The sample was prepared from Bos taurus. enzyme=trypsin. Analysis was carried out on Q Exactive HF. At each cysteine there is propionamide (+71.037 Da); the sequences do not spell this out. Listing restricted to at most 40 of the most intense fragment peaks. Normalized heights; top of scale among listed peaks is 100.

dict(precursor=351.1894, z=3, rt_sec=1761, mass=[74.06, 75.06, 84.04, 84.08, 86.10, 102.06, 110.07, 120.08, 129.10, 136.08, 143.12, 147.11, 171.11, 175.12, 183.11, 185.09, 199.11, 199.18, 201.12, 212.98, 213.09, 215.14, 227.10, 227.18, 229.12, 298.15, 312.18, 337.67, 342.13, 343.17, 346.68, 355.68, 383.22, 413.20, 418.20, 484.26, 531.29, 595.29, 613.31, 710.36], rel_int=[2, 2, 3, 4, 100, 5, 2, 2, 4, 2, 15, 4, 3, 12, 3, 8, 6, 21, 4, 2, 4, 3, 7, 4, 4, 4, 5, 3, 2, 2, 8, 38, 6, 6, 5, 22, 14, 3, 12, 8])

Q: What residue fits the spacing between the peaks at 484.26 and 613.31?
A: The residue mass of glutamate (E) is 129.04, which matches the gap of 129.05.

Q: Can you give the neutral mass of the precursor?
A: 1050.546 Da, from (m/z − 1.00728) × 3.

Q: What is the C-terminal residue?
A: Arginine [R].

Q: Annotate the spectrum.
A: {"y(1) +R": 175.12, "y(2) +H": 312.18, "y(3) +A": 383.22, "y(4) +T": 484.26, "y(5) +E": 613.31, "y(6) +P": 710.36, "y(6)++": 355.68, "y(7)++ +D": 413.20, "b(2) +LL": 227.18, "y(5)-H2O": 595.29, "y(5)-H2O++": 298.15, "y(6)-H2O++": 346.68, "a(2)": 199.18, "int DP-CO": 185.09, "int PE-CO": 199.11, "int LD-CO": 201.12, "int DP": 213.09, "int PE": 227.10, "int LD": 229.12, "int DPE": 342.13, "Imm-T": 74.06, "Imm-E-H2O": 84.04, "Imm-L/I": 86.10, "Imm-E": 102.06, "Imm-H": 110.07}

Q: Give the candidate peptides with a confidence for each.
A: LLDPETAHR (0.99)

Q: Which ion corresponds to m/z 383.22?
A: Peak at m/z 383.22, assigned y(3): the last 3 residues (AHR), charge 1+.

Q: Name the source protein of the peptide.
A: Dihydroorotate dehydrogenase (quinone), mitochondrial (DHODH, Q5E9W3), residues 48 to 56.

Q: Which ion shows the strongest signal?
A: m/z 86.10: Imm-L/I, the immonium ion of leucine or isoleucine.

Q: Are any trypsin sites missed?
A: None.